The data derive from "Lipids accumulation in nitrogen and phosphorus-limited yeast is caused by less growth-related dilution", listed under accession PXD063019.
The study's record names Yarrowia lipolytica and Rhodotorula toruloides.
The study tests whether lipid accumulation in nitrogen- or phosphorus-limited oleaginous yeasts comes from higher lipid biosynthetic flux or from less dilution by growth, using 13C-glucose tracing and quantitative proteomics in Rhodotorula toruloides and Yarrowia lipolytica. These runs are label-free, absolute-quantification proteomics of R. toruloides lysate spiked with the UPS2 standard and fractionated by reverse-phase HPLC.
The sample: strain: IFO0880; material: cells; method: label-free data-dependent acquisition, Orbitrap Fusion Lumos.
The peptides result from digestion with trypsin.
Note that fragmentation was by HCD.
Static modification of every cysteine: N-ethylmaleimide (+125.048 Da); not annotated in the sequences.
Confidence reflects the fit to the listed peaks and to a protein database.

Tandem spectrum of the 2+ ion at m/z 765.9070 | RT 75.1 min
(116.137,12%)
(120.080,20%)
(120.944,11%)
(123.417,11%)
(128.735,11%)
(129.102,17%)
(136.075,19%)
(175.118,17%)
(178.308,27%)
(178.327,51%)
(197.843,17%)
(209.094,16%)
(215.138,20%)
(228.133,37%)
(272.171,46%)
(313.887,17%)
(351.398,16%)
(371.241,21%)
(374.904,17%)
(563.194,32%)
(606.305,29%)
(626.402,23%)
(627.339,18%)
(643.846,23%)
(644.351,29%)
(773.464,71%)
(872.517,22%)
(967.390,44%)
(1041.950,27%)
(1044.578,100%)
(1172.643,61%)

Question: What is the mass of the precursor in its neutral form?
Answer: Subtract 1.00728 from the m/z and multiply the result by 2: 1529.799 Da.

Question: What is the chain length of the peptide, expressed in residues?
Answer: Its length is 15 residues.

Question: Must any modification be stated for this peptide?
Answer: Modifications to report: none.

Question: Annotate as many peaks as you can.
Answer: 120.080: imm(F), 129.102: a2, 175.118: y1, 228.133: b3, 272.171: y2, 371.241: y3, 626.402: y6, 773.464: y7, 1044.578: y10, 1172.643: y11

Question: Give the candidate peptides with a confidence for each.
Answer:
* GVAMQGDVFGVVVPR [confident]

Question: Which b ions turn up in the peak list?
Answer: b3.

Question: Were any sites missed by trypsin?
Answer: Count: 0.

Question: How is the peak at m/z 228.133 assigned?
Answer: That peak, m/z 228.133, is b3: the first 3 residues (GVA), charge 1+.